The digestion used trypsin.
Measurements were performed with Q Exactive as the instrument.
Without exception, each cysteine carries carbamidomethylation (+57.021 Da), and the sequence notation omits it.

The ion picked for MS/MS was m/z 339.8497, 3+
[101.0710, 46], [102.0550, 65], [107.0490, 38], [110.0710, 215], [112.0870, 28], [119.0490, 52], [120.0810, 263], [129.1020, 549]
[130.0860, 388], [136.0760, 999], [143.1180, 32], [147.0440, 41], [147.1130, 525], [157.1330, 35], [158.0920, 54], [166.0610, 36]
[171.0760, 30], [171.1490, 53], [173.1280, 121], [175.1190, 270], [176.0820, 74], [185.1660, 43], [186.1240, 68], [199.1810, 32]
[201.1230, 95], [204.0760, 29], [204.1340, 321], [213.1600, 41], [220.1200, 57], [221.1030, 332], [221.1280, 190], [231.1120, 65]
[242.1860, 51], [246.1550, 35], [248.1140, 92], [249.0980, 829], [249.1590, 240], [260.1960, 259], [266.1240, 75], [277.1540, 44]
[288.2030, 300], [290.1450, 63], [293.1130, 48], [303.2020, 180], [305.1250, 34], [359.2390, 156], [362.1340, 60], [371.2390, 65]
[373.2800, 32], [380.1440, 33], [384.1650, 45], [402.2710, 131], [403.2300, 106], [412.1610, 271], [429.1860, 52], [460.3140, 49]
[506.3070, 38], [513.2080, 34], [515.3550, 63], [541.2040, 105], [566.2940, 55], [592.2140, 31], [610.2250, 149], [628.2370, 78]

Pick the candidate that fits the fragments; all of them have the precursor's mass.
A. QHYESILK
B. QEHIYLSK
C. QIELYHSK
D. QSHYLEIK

A = QHYESILK. b and y ions matched to peaks: 6 for A, 1 for B, 1 for C and 2 for D.

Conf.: 99%
Ion assignments: Imm-Y 136.08; b2-NH3 249.10; y1-H2O 129.10; y1 147.11; y1-NH3 130.09; b3-NH3 412.16; y2 260.20; Imm-H 110.07; int SI-CO 173.13; b4-NH3 541.20; int SI 201.12; b2-H2O 248.11; b5-NH3 628.24; b2 266.12; Imm-E 102.06; int YES-H2O 362.13; b3 429.19; y2-H2O 242.19; y4 460.31; int YE 293.11; a1 101.07; int YES 380.14; y3 373.28